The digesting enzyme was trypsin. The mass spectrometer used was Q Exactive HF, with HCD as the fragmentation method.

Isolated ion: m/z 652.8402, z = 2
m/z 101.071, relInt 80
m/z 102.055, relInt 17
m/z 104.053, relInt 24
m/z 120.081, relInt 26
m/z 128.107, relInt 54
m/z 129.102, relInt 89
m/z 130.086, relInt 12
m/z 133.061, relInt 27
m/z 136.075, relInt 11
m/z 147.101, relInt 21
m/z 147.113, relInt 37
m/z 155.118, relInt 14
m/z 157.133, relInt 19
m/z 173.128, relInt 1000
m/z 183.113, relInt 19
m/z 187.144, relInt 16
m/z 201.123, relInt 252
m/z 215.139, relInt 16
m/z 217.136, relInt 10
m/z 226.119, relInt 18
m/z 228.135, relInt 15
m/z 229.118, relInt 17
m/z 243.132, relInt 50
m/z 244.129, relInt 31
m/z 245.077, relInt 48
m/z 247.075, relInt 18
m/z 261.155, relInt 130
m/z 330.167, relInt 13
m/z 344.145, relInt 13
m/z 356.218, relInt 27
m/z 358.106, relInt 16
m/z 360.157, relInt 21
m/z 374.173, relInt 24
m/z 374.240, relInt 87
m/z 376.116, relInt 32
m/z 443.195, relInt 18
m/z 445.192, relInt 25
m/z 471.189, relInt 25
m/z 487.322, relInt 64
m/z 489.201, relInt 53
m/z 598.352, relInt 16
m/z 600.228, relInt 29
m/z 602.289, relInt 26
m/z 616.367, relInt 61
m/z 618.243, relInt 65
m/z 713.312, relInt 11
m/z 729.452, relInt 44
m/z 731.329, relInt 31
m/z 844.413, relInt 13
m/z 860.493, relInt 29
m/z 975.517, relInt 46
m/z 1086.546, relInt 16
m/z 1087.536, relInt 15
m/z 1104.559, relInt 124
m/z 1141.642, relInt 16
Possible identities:
1. TVEDMLEIINK (99%)
Modifications: none
Molecular formula: C56H97N13O20S
Calculated mass: 1303.6694 Da
Mass error: -2.7 ppm
Matched intensity: 83%
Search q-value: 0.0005
Observed mass: 1303.666 Da
Assigned peaks: [(102.055, "immonium E"), (104.053, "immonium M"), (129.102, "y1-18"), (130.086, "y1-17"), (147.113, "y1"), (173.128, "a2"), (183.113, "b2-18"), (201.123, "b2"), (215.139, "internal-LE-28"), (228.135, "internal-IN"), (229.118, "internal-VE"), (243.132, "internal-LE"), (244.129, "y2-17"), (245.077, "internal-ED"), (247.075, "internal-DM"), (261.155, "y2"), (330.167, "b3"), (344.145, "internal-VED"), (356.218, "internal-LEI"), (358.106, "internal-EDM-18"), (360.157, "internal-DML"), (374.173, "internal-MLE"), (374.240, "y3"), (376.116, "internal-EDM"), (445.192, "b4"), (487.322, "y4"), (489.201, "internal-EDML"), (598.352, "y5-18"), (616.367, "y5"), (729.452, "y6"), (860.493, "y7"), (975.517, "y8"), (1086.546, "y9-18"), (1087.536, "y9-17"), (1104.559, "y9")]